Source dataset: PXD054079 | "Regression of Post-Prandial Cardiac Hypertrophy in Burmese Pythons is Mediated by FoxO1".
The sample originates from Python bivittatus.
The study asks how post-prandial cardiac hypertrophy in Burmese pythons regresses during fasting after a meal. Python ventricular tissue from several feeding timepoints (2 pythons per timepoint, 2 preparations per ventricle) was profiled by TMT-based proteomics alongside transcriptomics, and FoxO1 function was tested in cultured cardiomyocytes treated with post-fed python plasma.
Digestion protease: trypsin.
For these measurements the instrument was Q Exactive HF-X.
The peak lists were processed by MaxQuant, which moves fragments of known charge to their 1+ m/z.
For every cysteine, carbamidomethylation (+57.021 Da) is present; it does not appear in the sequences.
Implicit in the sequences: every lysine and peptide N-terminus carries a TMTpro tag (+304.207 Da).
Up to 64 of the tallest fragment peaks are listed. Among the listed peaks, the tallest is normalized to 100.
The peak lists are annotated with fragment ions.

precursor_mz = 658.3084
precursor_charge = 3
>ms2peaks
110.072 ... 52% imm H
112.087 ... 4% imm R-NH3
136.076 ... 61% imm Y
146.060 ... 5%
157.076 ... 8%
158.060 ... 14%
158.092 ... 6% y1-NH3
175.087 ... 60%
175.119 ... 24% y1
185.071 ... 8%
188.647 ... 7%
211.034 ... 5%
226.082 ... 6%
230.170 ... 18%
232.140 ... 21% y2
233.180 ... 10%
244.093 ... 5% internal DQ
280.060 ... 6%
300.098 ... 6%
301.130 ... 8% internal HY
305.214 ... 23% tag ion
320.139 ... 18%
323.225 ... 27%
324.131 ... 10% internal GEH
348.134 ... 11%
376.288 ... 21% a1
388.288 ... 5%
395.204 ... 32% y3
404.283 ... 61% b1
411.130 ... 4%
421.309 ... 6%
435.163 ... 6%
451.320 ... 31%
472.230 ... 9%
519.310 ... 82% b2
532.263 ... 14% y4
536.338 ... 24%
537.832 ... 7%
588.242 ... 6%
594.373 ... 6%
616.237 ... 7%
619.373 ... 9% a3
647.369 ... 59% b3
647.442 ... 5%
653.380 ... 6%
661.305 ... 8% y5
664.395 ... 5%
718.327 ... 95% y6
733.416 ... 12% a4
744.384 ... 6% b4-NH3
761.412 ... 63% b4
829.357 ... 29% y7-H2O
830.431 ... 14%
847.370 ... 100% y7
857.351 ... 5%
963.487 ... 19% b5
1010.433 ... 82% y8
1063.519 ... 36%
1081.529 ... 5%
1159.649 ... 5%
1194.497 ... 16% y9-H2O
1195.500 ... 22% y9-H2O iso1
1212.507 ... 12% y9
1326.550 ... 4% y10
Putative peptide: VDQNW(ox)YEGEHYGR
Match confidence: strong
Modifications: oxidation on W5 | Chemical formula: C81[13C]7H122N22[15N]2O28 | Monoisotopic mass: 1971.9036 Da | Mass error: -0.1 ppm | Matched intensity: 71% | Bond coverage: 12 of 12 | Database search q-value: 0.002 | Taxon: Python bivittatus | Precursor neutral mass: 1971.903 Da | Residues whose order the peaks leave open: none